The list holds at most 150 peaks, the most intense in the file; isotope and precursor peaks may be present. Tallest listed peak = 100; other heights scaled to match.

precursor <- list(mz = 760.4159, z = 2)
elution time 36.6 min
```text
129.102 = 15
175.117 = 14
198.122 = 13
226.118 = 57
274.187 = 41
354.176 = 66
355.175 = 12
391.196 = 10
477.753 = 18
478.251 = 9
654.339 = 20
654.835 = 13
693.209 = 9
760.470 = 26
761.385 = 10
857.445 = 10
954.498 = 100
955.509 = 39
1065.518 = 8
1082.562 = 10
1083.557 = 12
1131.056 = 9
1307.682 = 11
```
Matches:
  IVPQQPPNSGLDVR | 0.90
Chemical formula: C66H110N20O21 | Mass error: +1.2 ppm | Matched intensity: 83% | Cleavages seen: 6 of 13 | From protein: Mannitol-1-phosphate 5-dehydrogenase (ASPBRDRAFT_117349, A0A1L9UX80) | Protein positions: 162-175 | Protein's organism: Aspergillus brasiliensis | Precursor neutral mass: 1518.817 Da | Order not shown by the fragments: I1-V2, P3-Q4, P7-D12
Explained peaks: 954.498 = y9 | 354.176 = PQQ internal | 226.118 = PQ internal | 274.187 = y2 | 955.509 = y9+i | 654.339 = y12^2 | 477.753 = y9^2 | 175.117 = y1 | 198.122 = PQ-CO internal | 355.175 = PQQ internal+i | 1083.557 = y10+i | 1307.682 = y12 | 857.445 = y8 | 1082.562 = y10 | 478.251 = y9^2+i | 1065.518 = y10-NH3

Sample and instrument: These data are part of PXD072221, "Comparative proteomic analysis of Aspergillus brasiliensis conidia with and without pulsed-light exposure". The material is from Aspergillus brasiliensis CBS 101740. Conditions of this sample: strain: CBS 101740; material: conidia; treatment: pulsed light; dose: 1.24 J/cm2. The digesting enzyme was trypsin. Instrument of acquisition: Q Exactive HF.